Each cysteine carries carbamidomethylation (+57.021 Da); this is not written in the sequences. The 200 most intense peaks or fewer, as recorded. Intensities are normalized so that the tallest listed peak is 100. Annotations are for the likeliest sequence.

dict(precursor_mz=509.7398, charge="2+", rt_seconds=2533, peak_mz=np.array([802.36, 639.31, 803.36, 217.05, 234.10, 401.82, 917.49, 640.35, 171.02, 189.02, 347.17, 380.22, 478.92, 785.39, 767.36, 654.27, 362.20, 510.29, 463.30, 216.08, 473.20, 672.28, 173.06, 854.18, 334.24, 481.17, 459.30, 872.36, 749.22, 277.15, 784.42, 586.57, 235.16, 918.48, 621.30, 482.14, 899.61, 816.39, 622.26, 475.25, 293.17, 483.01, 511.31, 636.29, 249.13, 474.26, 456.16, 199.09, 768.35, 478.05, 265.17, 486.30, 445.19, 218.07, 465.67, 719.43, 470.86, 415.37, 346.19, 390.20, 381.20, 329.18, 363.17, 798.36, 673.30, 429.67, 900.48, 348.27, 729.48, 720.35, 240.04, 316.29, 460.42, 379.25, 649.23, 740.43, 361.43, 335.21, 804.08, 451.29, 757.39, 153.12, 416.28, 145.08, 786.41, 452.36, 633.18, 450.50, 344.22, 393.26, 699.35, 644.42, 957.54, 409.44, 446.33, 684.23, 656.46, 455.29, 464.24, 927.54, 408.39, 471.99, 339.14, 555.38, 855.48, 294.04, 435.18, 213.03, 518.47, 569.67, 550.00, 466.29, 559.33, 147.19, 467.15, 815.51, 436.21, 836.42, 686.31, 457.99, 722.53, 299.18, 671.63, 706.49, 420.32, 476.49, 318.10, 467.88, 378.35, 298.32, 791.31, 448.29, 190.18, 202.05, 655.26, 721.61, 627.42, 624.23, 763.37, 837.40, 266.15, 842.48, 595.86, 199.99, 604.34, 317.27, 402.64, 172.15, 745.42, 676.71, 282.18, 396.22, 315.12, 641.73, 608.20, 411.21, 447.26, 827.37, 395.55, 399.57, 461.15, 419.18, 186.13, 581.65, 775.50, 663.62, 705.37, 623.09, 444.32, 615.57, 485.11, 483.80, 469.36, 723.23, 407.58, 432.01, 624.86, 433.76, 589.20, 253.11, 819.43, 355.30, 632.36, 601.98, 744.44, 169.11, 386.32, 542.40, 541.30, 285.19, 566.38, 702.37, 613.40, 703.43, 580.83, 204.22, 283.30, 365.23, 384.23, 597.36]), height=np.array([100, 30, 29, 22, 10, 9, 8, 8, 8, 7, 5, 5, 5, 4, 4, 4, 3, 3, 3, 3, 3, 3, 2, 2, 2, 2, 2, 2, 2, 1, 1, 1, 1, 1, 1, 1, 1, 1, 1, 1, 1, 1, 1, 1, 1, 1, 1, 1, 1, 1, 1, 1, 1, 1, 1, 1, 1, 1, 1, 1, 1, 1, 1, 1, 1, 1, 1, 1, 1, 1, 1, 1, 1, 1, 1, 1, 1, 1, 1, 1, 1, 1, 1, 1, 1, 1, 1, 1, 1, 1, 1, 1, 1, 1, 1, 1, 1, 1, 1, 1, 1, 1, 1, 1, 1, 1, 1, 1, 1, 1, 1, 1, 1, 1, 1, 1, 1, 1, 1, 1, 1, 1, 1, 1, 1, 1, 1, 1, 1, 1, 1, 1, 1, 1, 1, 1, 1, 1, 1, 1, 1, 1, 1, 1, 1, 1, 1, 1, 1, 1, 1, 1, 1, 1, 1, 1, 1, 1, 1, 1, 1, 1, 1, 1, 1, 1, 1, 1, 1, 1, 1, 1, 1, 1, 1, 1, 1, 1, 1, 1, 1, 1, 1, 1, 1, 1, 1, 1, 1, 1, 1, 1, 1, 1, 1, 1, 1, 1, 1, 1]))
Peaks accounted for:
y2	234.10
y3	347.17
y5	639.31
y6	802.36
y6++	401.82
y7	917.49
b2	217.05
b3	380.22
b5	672.28
y2-H2O	216.08
b3-H2O	362.20
b5-H2O	654.27
b6-H2O	767.36
a2	189.02
b3-H2O iso1	363.17
b3 iso1	381.20
y5 iso1	640.35
b5-H2O iso1	655.26
b5 iso1	673.30
b6-H2O iso1	768.35
y6 iso1	803.36
y7 iso1	918.48
Likeliest peptide: TDYEYISK
Match probability: 99%
Modifications: none | Molecular formula: C46H67N9O17 | Calculated mass: 1017.4655 Da | Precursor mass error: -0.4 ppm | Intensity explained: 67% | Bonds covered: 5 of 7 | Source protein: Lipoprotein (mhp377, Q600S7) | Taxon: Mesomycoplasma hyopneumoniae

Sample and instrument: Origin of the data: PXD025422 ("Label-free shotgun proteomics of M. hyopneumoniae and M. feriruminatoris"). The study covers Mesomycoplasma hyopneumoniae 232 and Mycoplasma feriruminatoris. Sample conditions: strain: 232; material: cells; medium: Hayflick medium without glucose with 0.5% sodium pyruvate; time: 48 h growth. For digestion, trypsin was used. Spectra were recorded on LTQ Orbitrap Velos using CID fragmentation. Low-resolution MS/MS; allow 0.5 m/z on fragment masses.